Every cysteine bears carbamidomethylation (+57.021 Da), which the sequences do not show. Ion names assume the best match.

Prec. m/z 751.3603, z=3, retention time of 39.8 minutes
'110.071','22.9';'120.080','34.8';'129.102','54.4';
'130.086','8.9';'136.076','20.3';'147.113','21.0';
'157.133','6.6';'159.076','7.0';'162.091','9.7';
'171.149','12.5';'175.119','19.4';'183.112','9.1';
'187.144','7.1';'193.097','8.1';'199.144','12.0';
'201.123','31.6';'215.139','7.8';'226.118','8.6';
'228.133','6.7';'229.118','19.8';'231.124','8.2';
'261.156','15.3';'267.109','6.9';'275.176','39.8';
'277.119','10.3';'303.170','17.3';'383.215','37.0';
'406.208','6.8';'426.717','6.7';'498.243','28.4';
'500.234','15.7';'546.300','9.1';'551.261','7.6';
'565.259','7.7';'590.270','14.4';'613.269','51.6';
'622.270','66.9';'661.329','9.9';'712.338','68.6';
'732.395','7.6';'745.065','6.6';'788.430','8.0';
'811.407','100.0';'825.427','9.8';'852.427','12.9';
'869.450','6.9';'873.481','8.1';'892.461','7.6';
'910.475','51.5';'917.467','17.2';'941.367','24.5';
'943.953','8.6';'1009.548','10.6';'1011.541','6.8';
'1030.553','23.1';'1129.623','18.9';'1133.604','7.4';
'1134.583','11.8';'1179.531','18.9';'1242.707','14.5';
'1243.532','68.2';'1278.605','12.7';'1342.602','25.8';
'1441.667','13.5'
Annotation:
110.071 imm(H)
136.076 imm(Y)
171.149 int. VV-CO
175.119 y1
199.144 int. VV
275.176 a2
303.170 b2
383.215 y3
406.208 y7 2+
426.717 b6 2+
498.243 y4
500.234 b7 2+
613.269 y5
622.270 b9 2+
712.338 y6
811.407 y7
852.427 b6
892.461 y8-H2O
910.475 y8
1009.548 y9
1179.531 b9-CH4SO
1243.532 b9
1278.605 b10-CH4SO
1342.602 b10
1441.667 b11
Interpretation: [+26.0157]-LYTRYEM[+15.9949]EDVVVVDDHAR
Confidence: favoured

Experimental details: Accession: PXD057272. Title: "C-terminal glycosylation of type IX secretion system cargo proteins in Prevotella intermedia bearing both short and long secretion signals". In terms of species, the sample is from Prevotella intermedia ATCC 25611 = DSM 20706. Sample details: strain: ATCC 25611; medium: brain-heart infusion and tryptic soy broth with hemin, vitamin K and cysteine; time: 24 h growth. Proteolytic enzyme: trypsin. Analysis was carried out on Orbitrap Fusion Lumos.